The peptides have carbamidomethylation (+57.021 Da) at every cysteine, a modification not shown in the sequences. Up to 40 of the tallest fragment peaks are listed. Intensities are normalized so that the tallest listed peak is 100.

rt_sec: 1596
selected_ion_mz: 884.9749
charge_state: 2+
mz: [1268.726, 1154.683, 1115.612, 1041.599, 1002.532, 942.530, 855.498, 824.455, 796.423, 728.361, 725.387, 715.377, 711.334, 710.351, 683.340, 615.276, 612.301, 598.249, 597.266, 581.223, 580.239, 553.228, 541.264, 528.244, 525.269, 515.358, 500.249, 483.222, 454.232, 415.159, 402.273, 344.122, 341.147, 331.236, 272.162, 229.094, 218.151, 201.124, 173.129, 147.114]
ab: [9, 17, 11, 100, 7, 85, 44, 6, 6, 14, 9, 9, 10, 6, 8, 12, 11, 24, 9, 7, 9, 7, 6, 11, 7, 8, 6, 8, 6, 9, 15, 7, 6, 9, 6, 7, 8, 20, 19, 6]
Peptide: SLADNNIVSPNELALAK
Probability correct: 0.99
Competing matches: n/a
Calculated monoisotopic mass: 1767.9367 Da
Precursor error: -0.8 ppm
Bond coverage: 12 of 16
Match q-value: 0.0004
Measured neutral mass: 1767.935 Da
Residues the ladder does not order: S1-L2, D4-N5, P10-E12
Annotation: y10 (1041.599) | y9 (942.530) | y8 (855.498) | b6-NH3 (598.249) | b2 (201.124) | a2 (173.129) | y11 (1154.683) | y4 (402.273) | b7 (728.361) | b6 (615.276) | b7-NH3 (711.334) | y12 (1268.726) | y3 (331.236) | int(ADNN) (415.159) | b6-H2O (597.266) | b5-H2O (483.222) | y2 (218.151) | y5 (515.358) | int(DNN) (344.122) | int(NN) (229.094) | int(PNELA) (525.269) | int(PNE) (341.147) | int(PNEL) (454.232) | b7-H2O (710.351) | b3 (272.162) | y1 (147.114)

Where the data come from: organism=Candidatus Kuenenia stuttgartensis. Sample details: run type: fraction series; strain: CSTR1; material: cell extract; extract: size exclusion fraction F4 (0.5 mL); fraction: F4. The protease here was trypsin. The peptide ions were fragmented by HCD; the mass spectrometer was Orbitrap Fusion.